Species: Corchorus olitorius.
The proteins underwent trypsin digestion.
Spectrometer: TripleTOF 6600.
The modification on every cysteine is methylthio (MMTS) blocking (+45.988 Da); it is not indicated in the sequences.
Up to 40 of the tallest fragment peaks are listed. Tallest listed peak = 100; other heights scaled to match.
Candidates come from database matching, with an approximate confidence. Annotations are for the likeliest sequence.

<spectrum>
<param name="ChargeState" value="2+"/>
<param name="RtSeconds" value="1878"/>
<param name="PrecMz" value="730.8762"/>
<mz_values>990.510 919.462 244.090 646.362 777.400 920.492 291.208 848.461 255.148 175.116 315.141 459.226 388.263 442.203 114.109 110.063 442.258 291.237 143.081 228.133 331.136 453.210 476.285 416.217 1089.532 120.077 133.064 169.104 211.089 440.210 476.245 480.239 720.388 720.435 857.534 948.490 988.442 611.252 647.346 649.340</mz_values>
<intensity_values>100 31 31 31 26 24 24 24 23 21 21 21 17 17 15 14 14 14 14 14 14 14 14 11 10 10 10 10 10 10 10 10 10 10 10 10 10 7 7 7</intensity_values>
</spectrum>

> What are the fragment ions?
143.081 is int AA, 175.116 is y1, 228.133 is int QV, 244.090 is b3, 255.148 is y2-NH3, 331.136 is int AAMG, 416.217 is y8-NH3^2, 453.210 is b5-H2O, 459.226 is y4-NH3, 476.245 is y4, 646.362 is y6, 777.400 is y7, 848.461 is y8, 919.462 is y9, 990.510 is y10

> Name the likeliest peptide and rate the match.
GADQVAAAMGIFGPR (99%)

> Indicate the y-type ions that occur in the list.
y1, y4, y6, y7, y8, y9 and y10.